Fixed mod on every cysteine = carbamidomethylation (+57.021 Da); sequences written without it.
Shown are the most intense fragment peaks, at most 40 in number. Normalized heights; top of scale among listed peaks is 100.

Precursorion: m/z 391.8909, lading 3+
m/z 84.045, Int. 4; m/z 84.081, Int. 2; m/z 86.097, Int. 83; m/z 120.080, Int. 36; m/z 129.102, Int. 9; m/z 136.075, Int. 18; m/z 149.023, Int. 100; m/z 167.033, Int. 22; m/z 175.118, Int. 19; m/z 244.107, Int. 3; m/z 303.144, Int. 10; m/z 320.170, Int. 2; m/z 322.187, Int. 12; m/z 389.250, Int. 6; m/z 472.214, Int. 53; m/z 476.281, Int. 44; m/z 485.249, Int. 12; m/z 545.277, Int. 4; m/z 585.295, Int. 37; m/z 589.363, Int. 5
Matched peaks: 175.118 = y1 | 389.250 = y3 | 476.281 = y4 | 589.363 = y5 | 472.214 = b4 | 585.295 = b5 | 84.045 = E-H2O immonium | 86.097 = L/I immonium
Plausible peptides:
  RAEDLLSTLR (99%)
Calculated monoisotopic mass: 1172.6513 Da
Precursor error: -0.4 ppm
Share of listed intensity explained: 52%
Bond coverage: 5 of 9
Neutral mass: 1172.651 Da
Order not shown by the fragments: R1-D4, T8-L9

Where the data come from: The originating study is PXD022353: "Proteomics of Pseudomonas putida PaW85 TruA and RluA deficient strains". Taxonomy: Pseudomonas putida KT2440. The sample: strain: PaW85 (KT2440 isogenic); material: whole cells; genotype: rluA deletion; medium: M9 glucose + casamino acids; time: mid-log phase. Peptides were produced with trypsin as the protease. The instrument in this experiment was LTQ Orbitrap XL.